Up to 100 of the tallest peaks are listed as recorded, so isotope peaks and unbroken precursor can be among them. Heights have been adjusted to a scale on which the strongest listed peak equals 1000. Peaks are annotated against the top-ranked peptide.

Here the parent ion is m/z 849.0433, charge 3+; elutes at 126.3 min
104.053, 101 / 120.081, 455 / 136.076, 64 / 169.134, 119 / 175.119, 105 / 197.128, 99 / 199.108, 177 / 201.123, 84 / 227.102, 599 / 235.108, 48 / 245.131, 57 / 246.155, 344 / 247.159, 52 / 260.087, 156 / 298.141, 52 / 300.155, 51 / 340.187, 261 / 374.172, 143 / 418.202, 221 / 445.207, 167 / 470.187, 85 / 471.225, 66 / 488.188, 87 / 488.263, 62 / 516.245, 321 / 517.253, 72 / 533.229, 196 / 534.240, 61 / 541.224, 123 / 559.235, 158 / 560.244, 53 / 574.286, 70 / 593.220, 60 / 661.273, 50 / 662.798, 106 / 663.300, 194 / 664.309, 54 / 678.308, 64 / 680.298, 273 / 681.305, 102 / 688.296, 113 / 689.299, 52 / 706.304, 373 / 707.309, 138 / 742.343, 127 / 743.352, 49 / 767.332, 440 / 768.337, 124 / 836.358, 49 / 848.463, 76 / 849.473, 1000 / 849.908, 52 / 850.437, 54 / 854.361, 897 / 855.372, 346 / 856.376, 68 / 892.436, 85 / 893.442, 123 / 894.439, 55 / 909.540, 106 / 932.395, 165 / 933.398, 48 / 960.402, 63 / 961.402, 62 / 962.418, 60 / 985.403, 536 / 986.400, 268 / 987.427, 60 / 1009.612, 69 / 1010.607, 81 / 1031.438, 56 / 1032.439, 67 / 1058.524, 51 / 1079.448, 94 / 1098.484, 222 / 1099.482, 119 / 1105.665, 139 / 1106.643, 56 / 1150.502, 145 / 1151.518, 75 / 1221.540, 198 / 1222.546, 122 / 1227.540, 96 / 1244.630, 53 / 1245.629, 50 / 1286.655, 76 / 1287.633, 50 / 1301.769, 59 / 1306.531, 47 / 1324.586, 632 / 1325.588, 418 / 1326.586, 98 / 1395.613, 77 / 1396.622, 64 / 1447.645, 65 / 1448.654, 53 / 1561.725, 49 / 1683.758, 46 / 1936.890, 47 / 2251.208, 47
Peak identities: y1 175.119, y2 246.155, y4 418.202, y5 533.229, y6 680.298, y7 767.332, y8 854.361, y9 985.403, y10 1098.484, y11 1227.540, y12 1324.586, y12^2 662.798, y13 1395.613, b3 260.087, b6 559.235, b7 706.304, b9 932.395, b11 1150.502, b12 1221.540, b14 1447.645, y8-H2O 836.358, b5-H2O 470.187, b6-H2O 541.224, b7-H2O 688.296, a7 678.308, internal PE-CO 199.108, internal PE 227.102, internal SF 235.108, internal LM 245.131, internal APE 298.141, internal LDA 300.155, internal PEL 340.187, internal FPE 374.172, internal AFPE 445.207, internal PELM 471.225, internal PEFAA 516.245, M immonium 104.053, F immonium 120.081, y2 M+1 247.159, y6 M+1 681.305, b7-H2O M+1 689.299, b7 M+1 707.309, y7 M+1 768.337, b9 M+1 933.398, y9 M+1 986.400, y10 M+1 1099.482, b12 M+1 1222.546, y12 M+1 1325.588, y12 M+2 1326.586, y13 M+1 1396.622, b14 M+1 1448.654
Hits:
1) SGDLDAFPEFAAPELMSSFDGDAR | 0.99
PTMs: none
Backbone bonds with an ion: 16 of 23
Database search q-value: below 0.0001
Observed mass: 2544.108 Da

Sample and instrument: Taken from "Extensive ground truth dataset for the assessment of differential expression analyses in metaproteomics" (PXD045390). Proteins were digested with trypsin. Fragmentation was carried out by HCD, with Orbitrap Exploris 480 as the instrument.